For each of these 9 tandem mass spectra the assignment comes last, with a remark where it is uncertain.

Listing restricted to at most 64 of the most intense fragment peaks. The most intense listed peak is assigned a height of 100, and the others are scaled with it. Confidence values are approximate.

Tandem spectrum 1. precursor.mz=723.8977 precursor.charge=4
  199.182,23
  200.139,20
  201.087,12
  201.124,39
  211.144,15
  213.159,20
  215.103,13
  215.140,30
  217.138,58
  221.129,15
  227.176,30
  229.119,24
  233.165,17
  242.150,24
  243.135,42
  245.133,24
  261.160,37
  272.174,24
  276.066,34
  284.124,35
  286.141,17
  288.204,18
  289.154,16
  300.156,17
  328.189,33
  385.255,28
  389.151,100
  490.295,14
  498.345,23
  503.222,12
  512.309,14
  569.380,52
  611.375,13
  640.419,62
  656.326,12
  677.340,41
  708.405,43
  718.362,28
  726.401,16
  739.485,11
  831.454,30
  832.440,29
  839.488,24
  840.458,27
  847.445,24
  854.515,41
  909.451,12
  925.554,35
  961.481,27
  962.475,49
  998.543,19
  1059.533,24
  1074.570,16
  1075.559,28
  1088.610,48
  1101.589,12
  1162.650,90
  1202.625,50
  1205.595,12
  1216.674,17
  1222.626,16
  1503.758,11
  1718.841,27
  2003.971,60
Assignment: LVDIGLDLPADAAVEALQYADVAALLPR - 99%
Elemental formula: C131H214N32O41
Bond coverage: 15 of 27
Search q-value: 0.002
Neutral mass: 2891.562 Da
Residues whose order the peaks leave open: L1-V2, I4-L6, P9-L17, P27-R28
Fragment annotation:
ion	m/z
y2	272.174
y3	385.255
y4	498.345
y5	569.380
y6	640.419
y7	739.485
y8	854.515
y9	925.554
y10	1088.610
y11	1216.674
b2	213.159
b3	328.189
b6	611.375
b7	726.401
b8	839.488
y21-NH3(2+)	1075.559
b7-H2O	708.405
internal AAV	242.150
internal PAD	284.124
internal DIG	286.141
internal AVE	300.156

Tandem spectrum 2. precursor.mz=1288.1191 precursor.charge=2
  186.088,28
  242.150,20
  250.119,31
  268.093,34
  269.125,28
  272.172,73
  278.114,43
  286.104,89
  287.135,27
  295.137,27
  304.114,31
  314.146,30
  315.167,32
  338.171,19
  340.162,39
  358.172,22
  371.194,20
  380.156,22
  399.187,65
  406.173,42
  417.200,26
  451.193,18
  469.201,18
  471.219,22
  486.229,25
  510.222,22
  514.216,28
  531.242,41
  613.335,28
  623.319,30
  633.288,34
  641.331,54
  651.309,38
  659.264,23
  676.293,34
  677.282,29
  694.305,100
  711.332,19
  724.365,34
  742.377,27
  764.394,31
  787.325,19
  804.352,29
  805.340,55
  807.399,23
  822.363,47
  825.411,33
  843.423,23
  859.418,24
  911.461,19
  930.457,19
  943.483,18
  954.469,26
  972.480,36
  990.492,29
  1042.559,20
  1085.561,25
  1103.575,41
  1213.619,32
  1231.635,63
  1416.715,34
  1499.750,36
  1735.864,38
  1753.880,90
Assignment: DTSINYQPTGSGAGITTFLQGQTAF - 90%
Elemental formula: C113H171N29O40
Bond coverage: 9 of 24
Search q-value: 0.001
Neutral mass: 2574.224 Da
Residues whose order the peaks leave open: D1-S3, P8-T17, Q20-Q22, T23-F25
Fragment annotation:
ion	m/z
y3	338.171
y6	651.309
y7	764.394
y8	911.461
y18	1753.880
b3	304.114
b4	417.200
b5	531.242
b6	694.305
b7	822.363
y18-H2O	1735.864
b3-H2O	286.104
b4-H2O	399.187
b5-NH3	514.216
b6-H2O	676.293
b6-NH3	677.282
b7-H2O	804.352
b7-NH3	805.340
internal GAG	186.088
internal AGI	242.150
internal GQT-H2O	269.125
internal GQT	287.135
internal QGQ	314.146
internal SIN	315.167
internal GQTA	358.172
internal NYQ	406.173
internal PTGSGA	471.219

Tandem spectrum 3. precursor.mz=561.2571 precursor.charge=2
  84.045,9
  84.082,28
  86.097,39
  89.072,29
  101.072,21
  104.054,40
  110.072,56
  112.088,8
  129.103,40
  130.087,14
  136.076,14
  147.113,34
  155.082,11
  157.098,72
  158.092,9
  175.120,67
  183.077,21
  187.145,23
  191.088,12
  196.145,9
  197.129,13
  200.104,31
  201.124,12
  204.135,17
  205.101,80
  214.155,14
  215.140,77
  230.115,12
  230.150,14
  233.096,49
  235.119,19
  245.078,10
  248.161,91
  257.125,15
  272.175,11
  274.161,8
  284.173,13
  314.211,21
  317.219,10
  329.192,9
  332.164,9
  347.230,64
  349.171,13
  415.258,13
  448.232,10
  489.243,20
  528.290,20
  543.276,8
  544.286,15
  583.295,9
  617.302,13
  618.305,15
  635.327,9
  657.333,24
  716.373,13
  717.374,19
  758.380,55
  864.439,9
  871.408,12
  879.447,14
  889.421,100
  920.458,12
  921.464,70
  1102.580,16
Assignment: TMMTEQAGPR - 99%
Elemental formula: C44H76N14O16S2
Bond coverage: 7 of 9
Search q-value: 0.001
Neutral mass: 1120.500 Da
Residues whose order the peaks leave open: T1-M2, Q6-A7
Fragment annotation:
ion	m/z
y1	175.120
y2	272.175
y3	329.192
y5	528.290
y6	657.333
y7	758.380
y8	889.421
b2	233.096
y1-NH3	158.092
y8-H2O	871.408
a2	205.101
internal QAG	257.125
imm. E-H2O	84.045
imm. Q	101.072
imm. M	104.054
imm. R-NH3	112.088

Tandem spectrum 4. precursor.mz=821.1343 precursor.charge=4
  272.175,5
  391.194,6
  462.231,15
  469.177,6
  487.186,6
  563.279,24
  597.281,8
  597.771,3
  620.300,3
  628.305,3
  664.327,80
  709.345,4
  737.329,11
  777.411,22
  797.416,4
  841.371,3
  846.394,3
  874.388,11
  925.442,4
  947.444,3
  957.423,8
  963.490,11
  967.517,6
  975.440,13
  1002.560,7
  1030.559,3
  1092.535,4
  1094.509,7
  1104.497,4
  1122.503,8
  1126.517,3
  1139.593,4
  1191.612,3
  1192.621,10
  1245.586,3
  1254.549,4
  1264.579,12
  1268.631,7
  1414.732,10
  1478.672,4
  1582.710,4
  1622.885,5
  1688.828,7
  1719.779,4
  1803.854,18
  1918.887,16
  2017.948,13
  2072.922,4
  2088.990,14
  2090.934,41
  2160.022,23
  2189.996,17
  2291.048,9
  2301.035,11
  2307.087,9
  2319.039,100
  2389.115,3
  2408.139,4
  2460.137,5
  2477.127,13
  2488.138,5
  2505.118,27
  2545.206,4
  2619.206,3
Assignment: C[Pyro-carbamidomethyl]ELTLHHTFAAVDDRPEDVEWITTATDR - 70% / none of these - 30%
Neutral mass: 3280.508 Da
Fragment annotation:
ion	m/z
y3	391.194
y4	462.231
y5	563.279
y6	664.327
y7	777.411
y8	963.490
y9	1092.535
y10	1191.612
y14	1688.828
y15	1803.854
y16	1918.887
y17	2017.948
y18	2088.990
y19	2160.022
y20	2307.087
y21	2408.139
y22	2545.206
b4	487.186
b6	737.329
b7	874.388
b8	975.440
b9	1122.503
b10(2+)	597.281
b11	1264.579
b13	1478.672
b18	2090.934
b19	2189.996
b20	2319.039
b21	2505.118
b4-H2O	469.177
b8-H2O	957.423
b9-H2O	1104.497
b18-H2O	2072.922
b20-H2O	2301.035
a7	846.394
a8	947.444
a20	2291.048
a21	2477.127
prec(3+)	1094.509

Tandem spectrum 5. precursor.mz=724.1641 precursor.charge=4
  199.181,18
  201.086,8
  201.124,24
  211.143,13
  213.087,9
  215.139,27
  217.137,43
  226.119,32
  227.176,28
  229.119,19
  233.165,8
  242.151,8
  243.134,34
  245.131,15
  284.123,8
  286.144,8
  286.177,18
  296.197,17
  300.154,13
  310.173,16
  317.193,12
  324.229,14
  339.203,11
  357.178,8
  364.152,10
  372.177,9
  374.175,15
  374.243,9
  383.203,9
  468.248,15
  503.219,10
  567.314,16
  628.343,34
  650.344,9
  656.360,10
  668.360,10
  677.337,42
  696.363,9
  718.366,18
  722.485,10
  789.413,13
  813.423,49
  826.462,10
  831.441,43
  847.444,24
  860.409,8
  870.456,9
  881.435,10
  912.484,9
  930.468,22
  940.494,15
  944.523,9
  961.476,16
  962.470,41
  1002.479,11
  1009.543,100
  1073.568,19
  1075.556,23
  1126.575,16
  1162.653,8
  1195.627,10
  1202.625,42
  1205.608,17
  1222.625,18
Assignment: SVVLPLLLPDAPVVVWWPVNAPVDAAR - 90%
Elemental formula: C139H217N33O34
Bond coverage: 8 of 26
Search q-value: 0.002
Neutral mass: 2892.627 Da
Residues whose order the peaks leave open: S1-V3, L4-L7, L8-W16, N20-A21, P22-D24, A25-R27
Fragment annotation:
ion	m/z
y3	317.193
y6	628.343
y8	813.423
y9	912.484
y10	1009.543
y11	1195.627
b3	286.177
b7	722.485
y15-NH3(2+)	831.441
internal PDA	284.123
internal PVV	296.197
internal LPL	324.229
internal VDAA	357.178

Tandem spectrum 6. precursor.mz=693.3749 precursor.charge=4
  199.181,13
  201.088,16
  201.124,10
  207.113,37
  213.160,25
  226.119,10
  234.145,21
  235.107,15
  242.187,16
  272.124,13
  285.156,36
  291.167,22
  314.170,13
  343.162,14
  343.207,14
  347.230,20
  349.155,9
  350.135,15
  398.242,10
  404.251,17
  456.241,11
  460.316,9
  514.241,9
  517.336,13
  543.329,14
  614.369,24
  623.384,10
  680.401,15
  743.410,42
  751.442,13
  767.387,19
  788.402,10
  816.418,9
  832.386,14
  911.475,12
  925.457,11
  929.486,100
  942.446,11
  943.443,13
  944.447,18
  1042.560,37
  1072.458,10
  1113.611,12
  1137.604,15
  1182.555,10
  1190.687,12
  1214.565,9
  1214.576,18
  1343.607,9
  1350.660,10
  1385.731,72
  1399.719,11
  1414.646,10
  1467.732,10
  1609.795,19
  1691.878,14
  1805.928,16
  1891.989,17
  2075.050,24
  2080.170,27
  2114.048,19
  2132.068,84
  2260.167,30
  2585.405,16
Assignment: no reliable match
Neutral mass: 2769.470 Da

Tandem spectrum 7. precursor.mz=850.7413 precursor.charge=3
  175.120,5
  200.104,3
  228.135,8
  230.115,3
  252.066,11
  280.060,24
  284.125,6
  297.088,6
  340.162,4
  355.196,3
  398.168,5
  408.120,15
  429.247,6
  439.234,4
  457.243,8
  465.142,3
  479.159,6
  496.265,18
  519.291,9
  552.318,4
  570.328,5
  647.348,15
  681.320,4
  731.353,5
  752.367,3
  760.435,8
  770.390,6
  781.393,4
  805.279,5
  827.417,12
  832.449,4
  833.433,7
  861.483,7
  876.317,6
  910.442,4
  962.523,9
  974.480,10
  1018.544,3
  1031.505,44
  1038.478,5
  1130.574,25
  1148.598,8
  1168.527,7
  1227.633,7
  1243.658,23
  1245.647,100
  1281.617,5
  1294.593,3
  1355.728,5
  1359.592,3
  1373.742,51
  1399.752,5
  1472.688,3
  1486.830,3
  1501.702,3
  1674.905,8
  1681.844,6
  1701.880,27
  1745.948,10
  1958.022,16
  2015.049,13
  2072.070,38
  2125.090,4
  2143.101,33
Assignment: C[Trioxidation]GAQAGGPDASTIKPGETTIQGSVTR - 85% / none of these - 15%
Elemental formula: C102H172N32O42S
Bond coverage: 17 of 25
Neutral mass: 2549.202 Da
Residues whose order the peaks leave open: C1-A3, P8-D9, S11-T12, G16-E17, G22-T25
Fragment annotation:
ion	m/z
y1	175.120
y5	519.291
y6	647.348
y7	760.435
y8	861.483
y9	962.523
y11	1148.598
y12	1245.647
y13	1373.742
y14	1486.830
y16	1674.905
y17	1745.948
y19	1958.022
y20	2015.049
y21	2072.070
y22	2143.101
b3	280.060
b4	408.120
b5	479.159
b9	805.279
b10	876.317
y11-H2O	1130.574
y12-H2O	1227.633
y13-H2O	1355.728
y22-H2O	2125.090
a3	252.066
internal AQ	200.104
internal PDA	284.125

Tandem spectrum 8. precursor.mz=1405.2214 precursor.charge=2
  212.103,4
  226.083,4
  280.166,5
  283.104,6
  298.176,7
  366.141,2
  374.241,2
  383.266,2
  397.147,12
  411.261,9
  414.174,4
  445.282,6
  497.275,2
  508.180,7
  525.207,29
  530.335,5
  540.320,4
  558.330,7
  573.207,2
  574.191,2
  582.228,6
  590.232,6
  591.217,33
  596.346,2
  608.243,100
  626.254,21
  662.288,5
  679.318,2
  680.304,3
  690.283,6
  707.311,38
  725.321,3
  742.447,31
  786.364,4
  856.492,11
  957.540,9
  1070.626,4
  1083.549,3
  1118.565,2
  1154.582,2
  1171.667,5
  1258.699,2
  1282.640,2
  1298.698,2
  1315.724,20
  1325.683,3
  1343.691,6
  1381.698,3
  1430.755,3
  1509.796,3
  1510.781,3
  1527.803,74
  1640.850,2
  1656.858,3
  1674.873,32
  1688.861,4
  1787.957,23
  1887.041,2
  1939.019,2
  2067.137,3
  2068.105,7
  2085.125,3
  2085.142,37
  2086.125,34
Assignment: AN[Ammonia-loss]GGNQTVPTVLFPDGSTLTNPSLAQVK - 65% / none of these - 35%
Neutral mass: 2808.428 Da
Fragment annotation:
ion	m/z
y3	374.241
y4	445.282
y7	742.447
y8	856.492
y9	957.540
y10	1070.626
y11	1171.667
y12	1258.699
y13	1315.724
y14	1430.755
y15	1527.803
y16	1674.873
y17	1787.957
y18	1887.041
y20	2085.125
b3	226.083
b4	283.104
b5	397.147
b6	525.207
b7	626.254
b8	725.321
b13	1282.640
y13-NH3	1298.698
y15-H2O	1509.796
y15-NH3	1510.781
y16-H2O	1656.858
y20-NH3	2068.105
b6-NH3	508.180
b7-H2O	608.243
b8-H2O	707.311
internal NP	212.103
internal TVP-H2O	280.166
internal TVP	298.176
internal PTVL	411.261
internal PSLAQ	497.275
internal PTVLF	558.330
internal PSLAQV	596.346

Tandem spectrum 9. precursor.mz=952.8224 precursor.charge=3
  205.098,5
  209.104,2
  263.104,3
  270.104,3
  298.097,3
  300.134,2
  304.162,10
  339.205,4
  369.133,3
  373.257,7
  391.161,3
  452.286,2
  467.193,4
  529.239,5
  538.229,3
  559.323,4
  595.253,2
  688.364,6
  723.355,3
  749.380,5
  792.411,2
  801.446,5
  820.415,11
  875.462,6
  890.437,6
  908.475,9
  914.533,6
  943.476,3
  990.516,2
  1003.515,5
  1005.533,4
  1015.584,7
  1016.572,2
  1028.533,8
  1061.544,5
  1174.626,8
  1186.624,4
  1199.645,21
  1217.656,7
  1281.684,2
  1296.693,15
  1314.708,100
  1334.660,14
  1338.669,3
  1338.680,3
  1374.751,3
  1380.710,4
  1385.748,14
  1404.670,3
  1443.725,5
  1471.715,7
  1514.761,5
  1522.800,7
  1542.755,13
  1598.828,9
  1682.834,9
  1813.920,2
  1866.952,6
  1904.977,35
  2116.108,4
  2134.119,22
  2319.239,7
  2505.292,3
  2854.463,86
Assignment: GFFDAGKPVAAIC[Carbamidomethyl]HAPW[Oxidation]TLIEADVVR - 90%
Elemental formula: C131H198N34O36S
Bond coverage: 19 of 25
Neutral mass: 2855.445 Da
Residues whose order the peaks leave open: G1-F2, P8-A10, A22-D23, V24-R26
Fragment annotation:
ion	m/z
y3	373.257
y5	559.323
y6	688.364
y7	801.446
y8	914.533
y9	1015.584
y10	1217.656
y11	1314.708
y12	1385.748
y13	1522.800
y14	1682.834
y16	1866.952
y19	2134.119
y21	2319.239
y23	2505.292
b2	205.098
b4	467.193
b5	538.229
b6	595.253
b7	723.355
b10	990.516
b11	1061.544
b12	1174.626
b13	1334.660
b14	1471.715
b15	1542.755
y10-H2O	1199.645
y11-H2O	1296.693
y19-H2O	2116.108
y22-H2O(2+)	1186.624
a14	1443.725
a15	1514.761
internal HA	209.104
internal FD	263.104
internal C[Carbamidomethyl]H-CO	270.104
internal C[Carbamidomethyl]H	298.097
internal PW[Oxidation]	300.134
internal PVAA	339.205
internal C[Carbamidomethyl]HA	369.133
internal FDAG	391.161
internal PVAAI	452.286

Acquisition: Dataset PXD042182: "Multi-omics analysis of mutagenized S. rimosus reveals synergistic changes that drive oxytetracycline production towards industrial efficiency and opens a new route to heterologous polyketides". Sample source (organism): Streptomyces rimosus subsp. rimosus. Protease used: trypsin. Tandem mass spectra were obtained on Q Exactive HF. Peaks come from MaxQuant's processed lists, in which most multiply charged fragments are given as 1+.